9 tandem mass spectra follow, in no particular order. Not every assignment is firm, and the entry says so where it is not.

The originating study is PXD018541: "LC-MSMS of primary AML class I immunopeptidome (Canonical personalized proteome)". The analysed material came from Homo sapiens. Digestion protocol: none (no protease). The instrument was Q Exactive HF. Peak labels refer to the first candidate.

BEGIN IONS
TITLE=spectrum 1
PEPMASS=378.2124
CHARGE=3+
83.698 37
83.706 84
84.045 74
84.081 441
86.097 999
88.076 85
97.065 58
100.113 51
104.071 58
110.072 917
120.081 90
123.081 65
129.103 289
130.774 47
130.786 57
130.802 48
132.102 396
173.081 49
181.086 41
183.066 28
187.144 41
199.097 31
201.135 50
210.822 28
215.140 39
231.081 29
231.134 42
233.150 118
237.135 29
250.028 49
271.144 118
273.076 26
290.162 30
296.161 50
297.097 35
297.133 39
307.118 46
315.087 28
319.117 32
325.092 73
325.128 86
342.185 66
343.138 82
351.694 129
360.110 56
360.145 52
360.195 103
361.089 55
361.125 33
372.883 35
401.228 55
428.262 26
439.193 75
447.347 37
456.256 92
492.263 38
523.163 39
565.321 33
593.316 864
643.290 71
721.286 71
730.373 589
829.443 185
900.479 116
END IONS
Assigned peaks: 84.045 [immonium E-H2O] | 86.097 [immonium L/I] | 110.072 [immonium H] | 120.081 [b2-NH3(2+)] | 132.102 [y1] | 215.140 [y2-H2O] | 233.150 [y2] | 237.135 [int. HV] | 428.262 [a4] | 456.256 [b4] | 492.263 [b9-H2O(2+)] | 565.321 [a5] | 593.316 [b5] | 730.373 [b6] | 829.443 [b7] | 900.479 [b8]
Proposed peptides:
1) RVAEHHVATL | 0.95
Mods: none
Precursor error: +0.4 ppm
Observed mass: 1131.615 Da

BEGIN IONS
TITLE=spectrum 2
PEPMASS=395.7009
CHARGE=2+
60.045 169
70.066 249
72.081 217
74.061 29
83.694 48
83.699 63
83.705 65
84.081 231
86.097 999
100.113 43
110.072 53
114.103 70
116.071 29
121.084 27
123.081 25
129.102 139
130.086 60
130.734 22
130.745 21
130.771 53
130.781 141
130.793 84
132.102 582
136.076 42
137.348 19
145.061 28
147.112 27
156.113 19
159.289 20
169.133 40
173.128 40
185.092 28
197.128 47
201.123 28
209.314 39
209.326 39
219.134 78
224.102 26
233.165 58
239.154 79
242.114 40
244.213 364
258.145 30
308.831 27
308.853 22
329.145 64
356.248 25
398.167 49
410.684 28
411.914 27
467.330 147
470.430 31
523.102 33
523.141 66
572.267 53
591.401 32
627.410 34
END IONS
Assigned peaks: 60.045 [immonium S] | 70.066 [immonium P] | 74.061 [immonium T] | 86.097 [immonium L/I] | 132.102 [y1] | 145.061 [b2] | 185.092 [int. SP] | 201.123 [y2-H2O] | 219.134 [y2] | 224.102 [b3-H2O] | 242.114 [b3] | 329.145 [b4] | 572.267 [b7]
Proposed peptides:
1) GSPSATASI | 0.55
2) GSPSSGVTV | 0.10
Another sequence also explains some of the peaks.
Observed mass: 789.387 Da

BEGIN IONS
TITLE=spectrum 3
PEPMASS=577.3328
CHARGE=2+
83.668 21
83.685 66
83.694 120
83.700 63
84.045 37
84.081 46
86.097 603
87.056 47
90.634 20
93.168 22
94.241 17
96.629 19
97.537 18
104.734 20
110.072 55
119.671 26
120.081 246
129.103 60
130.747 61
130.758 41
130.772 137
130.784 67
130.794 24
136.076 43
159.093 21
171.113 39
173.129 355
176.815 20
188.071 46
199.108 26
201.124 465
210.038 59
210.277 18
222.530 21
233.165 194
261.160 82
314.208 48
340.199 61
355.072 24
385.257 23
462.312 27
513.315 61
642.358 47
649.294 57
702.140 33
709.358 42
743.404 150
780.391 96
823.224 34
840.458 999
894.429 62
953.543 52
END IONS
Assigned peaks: 84.045 [immonium E-H2O] | 86.097 [immonium L/I] | 171.113 [int. PT-CO] | 173.129 [a2] | 199.108 [int. PT] | 201.124 [b2] | 314.208 [b3] | 385.257 [y3] | 513.315 [y4] | 642.358 [y5] | 743.404 [y6] | 840.458 [y7] | 953.543 [y8]
Proposed peptides:
1) SLLPTEQPRL | 0.98
Mods: none
Precursor error: +0.7 ppm
Observed mass: 1152.651 Da

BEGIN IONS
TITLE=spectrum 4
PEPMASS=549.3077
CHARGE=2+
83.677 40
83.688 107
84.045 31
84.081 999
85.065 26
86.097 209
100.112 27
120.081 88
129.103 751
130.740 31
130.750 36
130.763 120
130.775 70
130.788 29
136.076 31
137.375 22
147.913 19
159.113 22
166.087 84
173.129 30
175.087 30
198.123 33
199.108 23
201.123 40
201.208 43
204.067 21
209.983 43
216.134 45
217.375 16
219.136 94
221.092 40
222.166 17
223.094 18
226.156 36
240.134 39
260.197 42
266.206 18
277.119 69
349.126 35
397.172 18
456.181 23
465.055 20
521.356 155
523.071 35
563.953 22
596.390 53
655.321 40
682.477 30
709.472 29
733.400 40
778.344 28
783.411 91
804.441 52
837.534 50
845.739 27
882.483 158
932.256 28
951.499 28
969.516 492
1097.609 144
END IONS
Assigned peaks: 84.045 [immonium E-H2O] | 84.081 [immonium K-NH3] | 120.081 [immonium F] | 166.087 [y1] | 198.123 [b2-H2O] | 199.108 [b2-NH3] | 216.134 [b2] | 277.119 [y2-H2O] | 655.321 [y5] | 783.411 [y6] | 882.483 [y7] | 951.499 [y8-H2O] | 969.516 [y8] | 1097.609 [parent]
Proposed peptides:
1) KSVKRGFEF | 0.98
Mods: none
Precursor error: -1.9 ppm
Observed mass: 1096.601 Da

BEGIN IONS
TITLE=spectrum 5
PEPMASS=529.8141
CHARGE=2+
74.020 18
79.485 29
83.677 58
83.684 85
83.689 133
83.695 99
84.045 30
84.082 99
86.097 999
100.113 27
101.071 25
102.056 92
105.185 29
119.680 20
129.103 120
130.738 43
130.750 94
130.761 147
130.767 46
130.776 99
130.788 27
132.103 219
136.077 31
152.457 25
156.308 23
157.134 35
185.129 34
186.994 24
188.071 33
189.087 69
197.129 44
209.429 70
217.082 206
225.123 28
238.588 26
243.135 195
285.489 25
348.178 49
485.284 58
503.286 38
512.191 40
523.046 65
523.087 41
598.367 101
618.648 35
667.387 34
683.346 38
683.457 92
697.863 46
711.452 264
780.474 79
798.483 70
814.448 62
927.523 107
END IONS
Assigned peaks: 84.045 [immonium E-H2O] | 84.082 [immonium K-NH3] | 86.097 [immonium L/I] | 102.056 [immonium E] | 132.103 [y1] | 189.087 [int. SE-CO] | 217.082 [int. SE] | 243.135 [y2-H2O] | 348.178 [y3] | 485.284 [b4] | 598.367 [b5] | 683.457 [a6] | 711.452 [b6] | 780.474 [b7-H2O] | 798.483 [b7] | 927.523 [b8]
Proposed peptides:
1) KRAEIISEI | 0.85
Mods: none
Precursor error: +0.5 ppm
Observed mass: 1057.614 Da

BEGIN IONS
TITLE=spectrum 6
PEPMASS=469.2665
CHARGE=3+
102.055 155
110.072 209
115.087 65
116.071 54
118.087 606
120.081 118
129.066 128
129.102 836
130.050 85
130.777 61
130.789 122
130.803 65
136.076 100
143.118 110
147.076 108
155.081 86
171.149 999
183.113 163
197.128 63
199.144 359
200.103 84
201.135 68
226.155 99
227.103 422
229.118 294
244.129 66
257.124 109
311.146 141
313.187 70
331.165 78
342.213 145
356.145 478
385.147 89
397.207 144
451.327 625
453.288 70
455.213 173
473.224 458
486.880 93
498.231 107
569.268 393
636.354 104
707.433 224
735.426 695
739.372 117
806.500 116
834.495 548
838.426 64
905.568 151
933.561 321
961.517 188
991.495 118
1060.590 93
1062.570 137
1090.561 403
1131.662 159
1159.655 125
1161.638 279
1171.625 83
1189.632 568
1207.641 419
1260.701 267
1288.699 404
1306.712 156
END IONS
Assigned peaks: none
Proposed peptides: no confident match
Observed mass: 1404.778 Da

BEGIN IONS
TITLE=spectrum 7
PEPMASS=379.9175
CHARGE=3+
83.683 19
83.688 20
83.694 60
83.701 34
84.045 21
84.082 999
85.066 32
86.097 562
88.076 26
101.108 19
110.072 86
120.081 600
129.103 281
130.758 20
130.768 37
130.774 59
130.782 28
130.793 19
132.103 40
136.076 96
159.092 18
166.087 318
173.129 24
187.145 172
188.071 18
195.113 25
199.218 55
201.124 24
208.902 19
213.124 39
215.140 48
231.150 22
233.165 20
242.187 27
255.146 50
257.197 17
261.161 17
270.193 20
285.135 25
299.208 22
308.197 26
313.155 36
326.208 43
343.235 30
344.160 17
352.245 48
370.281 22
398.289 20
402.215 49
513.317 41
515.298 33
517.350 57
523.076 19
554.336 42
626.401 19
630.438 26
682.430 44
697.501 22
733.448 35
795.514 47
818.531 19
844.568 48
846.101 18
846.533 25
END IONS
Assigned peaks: 84.082 [immonium K-NH3] | 86.097 [immonium L/I] | 101.108 [a1] | 120.081 [immonium F] | 166.087 [y1] | 213.124 [b2-NH3] | 313.155 [y2] | 326.208 [b3-NH3] | 343.235 [b3] | 370.281 [int. IKK] | 517.350 [int. KKLF] | 554.336 [y4] | 682.430 [y5] | 795.514 [y6]
Proposed peptides:
1) KTIIKKLFF | 0.95
Mods: none
Precursor error: -1.3 ppm
Observed mass: 1136.731 Da

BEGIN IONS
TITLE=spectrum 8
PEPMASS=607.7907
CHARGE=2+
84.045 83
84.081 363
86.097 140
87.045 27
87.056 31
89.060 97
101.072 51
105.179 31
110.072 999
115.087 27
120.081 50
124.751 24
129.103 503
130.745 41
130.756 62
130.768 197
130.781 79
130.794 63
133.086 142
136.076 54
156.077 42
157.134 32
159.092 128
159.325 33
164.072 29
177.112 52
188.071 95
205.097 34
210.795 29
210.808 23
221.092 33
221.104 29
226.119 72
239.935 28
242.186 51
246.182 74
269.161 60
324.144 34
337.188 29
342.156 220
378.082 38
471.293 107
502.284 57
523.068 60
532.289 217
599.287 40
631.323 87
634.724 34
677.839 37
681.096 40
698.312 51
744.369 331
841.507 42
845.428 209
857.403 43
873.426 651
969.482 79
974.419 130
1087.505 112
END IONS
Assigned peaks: 84.045 [immonium E-H2O] | 86.097 [immonium L/I] | 87.056 [immonium N] | 101.072 [immonium Q] | 110.072 [immonium H] | 159.092 [immonium W] | 205.097 [y1] | 324.144 [y2-H2O] | 342.156 [y2] | 502.284 [b4] | 631.323 [b5] | 845.428 [a7] | 873.426 [b7]
Proposed peptides:
1) RTLMENQHW | 0.70
Observed mass: 1213.567 Da

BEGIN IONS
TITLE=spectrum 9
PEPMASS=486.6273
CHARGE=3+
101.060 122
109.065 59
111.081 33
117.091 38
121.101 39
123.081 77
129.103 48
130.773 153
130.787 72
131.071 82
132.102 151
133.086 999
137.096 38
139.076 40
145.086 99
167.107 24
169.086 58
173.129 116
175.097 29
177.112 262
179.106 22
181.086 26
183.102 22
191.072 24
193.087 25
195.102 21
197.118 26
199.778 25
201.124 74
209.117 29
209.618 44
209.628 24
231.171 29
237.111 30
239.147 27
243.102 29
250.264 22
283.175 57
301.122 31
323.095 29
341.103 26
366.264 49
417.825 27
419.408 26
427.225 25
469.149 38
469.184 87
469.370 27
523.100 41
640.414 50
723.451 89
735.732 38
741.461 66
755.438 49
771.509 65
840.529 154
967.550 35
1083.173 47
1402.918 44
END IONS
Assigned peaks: none
Proposed peptides: unassigned
Observed mass: 1456.860 Da